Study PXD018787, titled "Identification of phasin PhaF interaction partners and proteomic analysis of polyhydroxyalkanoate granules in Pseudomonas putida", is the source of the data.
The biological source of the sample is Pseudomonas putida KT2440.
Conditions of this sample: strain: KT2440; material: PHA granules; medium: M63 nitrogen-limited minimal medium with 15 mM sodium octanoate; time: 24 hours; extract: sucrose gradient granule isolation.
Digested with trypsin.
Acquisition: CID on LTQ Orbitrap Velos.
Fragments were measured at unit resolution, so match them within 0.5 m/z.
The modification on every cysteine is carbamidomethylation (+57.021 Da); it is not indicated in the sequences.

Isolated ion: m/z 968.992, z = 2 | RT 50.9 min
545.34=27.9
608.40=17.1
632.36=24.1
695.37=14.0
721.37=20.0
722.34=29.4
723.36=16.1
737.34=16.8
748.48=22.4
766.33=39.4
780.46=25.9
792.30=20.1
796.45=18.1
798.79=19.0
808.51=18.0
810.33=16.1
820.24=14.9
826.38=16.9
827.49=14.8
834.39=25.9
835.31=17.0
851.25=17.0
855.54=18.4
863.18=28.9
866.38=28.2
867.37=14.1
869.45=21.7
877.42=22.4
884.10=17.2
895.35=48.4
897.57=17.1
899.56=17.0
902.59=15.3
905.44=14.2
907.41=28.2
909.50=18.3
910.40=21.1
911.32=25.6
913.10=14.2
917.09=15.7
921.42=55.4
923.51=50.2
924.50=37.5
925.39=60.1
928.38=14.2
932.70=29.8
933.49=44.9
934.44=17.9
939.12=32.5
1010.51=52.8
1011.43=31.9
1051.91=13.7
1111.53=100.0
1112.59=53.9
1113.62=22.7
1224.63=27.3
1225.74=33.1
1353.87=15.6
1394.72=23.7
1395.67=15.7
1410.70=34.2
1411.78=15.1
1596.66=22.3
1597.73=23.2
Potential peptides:
- VAGIGEGEITSGSFSPTLSK (confidence 99%)
Mods: none; Bonds covered: 11 of 19; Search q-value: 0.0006; Protein's organism: Pseudomonas putida; Measured neutral mass: 1935.969 Da; Order not fixed by the main ion series: V1-A2, G5-E6, G7-E8, S13-F14, P16-K20
Assigned peaks: 1111.53 -> y11, 1112.59 -> y11 13C, 1010.51 -> y10, 923.51 -> y9, 924.50 -> y9 13C, 1410.70 -> y14, 1011.43 -> y10 13C, 866.38 -> y8, 545.34 -> y5, 1224.63 -> y12, 632.36 -> y6, 1597.73 -> y16 13C, 1596.66 -> y16, 855.54 -> y17^2, 909.50 -> b10-H2O, 808.51 -> b9-H2O, 884.10 -> y18^2, 826.38 -> b9, 1411.78 -> y14 13C, 905.44 -> y9-H2O, 867.37 -> y8 13C, 695.37 -> b8-H2O